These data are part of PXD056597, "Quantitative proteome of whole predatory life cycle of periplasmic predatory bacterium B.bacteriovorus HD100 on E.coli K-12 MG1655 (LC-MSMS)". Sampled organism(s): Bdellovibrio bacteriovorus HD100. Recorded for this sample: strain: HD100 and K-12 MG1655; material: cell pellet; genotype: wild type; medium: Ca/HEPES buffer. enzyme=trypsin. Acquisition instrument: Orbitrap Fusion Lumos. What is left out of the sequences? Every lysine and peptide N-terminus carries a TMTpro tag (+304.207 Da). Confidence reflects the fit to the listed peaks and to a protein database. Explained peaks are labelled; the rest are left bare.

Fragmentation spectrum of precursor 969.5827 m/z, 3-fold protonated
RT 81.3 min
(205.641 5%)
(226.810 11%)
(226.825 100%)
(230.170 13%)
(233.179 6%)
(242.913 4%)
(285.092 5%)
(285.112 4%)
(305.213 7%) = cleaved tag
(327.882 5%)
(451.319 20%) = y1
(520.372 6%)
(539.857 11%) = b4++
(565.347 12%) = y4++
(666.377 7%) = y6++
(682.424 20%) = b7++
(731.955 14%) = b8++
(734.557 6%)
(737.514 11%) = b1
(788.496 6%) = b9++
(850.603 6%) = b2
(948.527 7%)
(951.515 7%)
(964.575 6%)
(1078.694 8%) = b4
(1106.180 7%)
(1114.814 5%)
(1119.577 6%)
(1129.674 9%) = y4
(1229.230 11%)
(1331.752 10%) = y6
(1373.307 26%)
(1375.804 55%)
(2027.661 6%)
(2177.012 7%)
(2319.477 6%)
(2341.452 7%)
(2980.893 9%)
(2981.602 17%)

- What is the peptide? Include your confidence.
  KIEVVGEVISDKMDK
Conf.: 99%

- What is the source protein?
  Small ribosomal subunit protein uS17 (rpsQ, Q6MJ23), residues 10 to 24.